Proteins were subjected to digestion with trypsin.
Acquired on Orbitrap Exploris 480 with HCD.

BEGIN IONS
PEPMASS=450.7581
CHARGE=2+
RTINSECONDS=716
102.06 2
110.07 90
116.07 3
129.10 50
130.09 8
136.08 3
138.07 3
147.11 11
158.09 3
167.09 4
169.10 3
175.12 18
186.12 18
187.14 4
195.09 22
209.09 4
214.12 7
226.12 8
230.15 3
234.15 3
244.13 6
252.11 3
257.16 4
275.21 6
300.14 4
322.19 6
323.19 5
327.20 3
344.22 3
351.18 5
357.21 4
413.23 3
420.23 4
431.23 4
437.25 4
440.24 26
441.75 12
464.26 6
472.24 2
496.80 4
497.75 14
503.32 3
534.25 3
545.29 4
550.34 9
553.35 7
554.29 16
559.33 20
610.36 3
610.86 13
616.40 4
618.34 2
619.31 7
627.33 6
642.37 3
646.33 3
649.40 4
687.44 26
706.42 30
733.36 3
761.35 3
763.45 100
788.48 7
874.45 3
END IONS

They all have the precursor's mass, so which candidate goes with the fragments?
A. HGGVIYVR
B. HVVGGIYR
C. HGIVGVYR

A - HGGVIYVR. Ion matches (b and y): 11 for A, 2 for B and 6 for C.

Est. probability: 0.99
What each peak is: y7 (763.45), H immonium (110.07), y6 (706.42), b2 (195.09), y1 (175.12), precursor-H2O(2+) (441.75), y4 (550.34), internal GGV (214.12), b6 (627.33), b5 (464.26), b4 (351.18), a4 (323.19), y3 (437.25), y3-NH3 (420.23), y5 (649.40), a2 (167.09), y2-NH3 (257.16), Y immonium (136.08), y1-NH3 (158.09), b3 (252.11), internal GGVI (327.20)